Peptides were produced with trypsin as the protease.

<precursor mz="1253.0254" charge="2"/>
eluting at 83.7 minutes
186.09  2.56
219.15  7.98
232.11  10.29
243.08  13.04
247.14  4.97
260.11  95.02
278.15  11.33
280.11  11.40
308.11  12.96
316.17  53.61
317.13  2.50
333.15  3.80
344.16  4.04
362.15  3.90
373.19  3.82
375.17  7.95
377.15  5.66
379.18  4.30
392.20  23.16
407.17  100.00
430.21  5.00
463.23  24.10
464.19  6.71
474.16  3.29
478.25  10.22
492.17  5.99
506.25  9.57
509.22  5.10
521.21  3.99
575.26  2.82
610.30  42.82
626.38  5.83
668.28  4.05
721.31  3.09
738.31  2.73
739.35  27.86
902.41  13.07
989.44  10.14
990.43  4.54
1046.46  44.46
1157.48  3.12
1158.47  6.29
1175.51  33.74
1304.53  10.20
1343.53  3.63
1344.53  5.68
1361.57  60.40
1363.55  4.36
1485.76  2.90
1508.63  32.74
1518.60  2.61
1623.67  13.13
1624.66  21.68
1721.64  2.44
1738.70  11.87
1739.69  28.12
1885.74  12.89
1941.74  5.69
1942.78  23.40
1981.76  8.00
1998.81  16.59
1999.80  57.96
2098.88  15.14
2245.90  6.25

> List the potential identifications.
VC[Carbamidomethyl]FVGGFDDFGEEGSYEFANMK [99%]

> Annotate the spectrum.
mz,ion
407.17,b3
260.11,b2
1361.57,y12
1999.80,y18
1046.46,y9
610.30,y5
1175.51,y10
1508.63,y13
739.35,y6
463.23,y4
1942.78,y17
392.20,y3
2098.88,y19
1623.67,y14
902.41,y7
308.11,internal C[Carbamidomethyl]F
1885.74,y16
1738.70,y15
280.11,internal C[Carbamidomethyl]F-CO
278.15,y2
232.11,a2
1304.53,y11
989.44,y8
506.25,b4
219.15,internal FV-CO
375.17,y3-NH3
1158.47,y10-NH3
1344.53,y12-NH3
377.15,internal GGFD
247.14,internal FV
379.18,a3
333.15,internal FAN
1157.48,y10-H2O
186.09,internal AN
317.13,internal ANM

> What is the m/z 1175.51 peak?
The peak at m/z 1175.51 is assigned to y10, which represents the last 10 residues (EGSYEFANMK), charge 1+.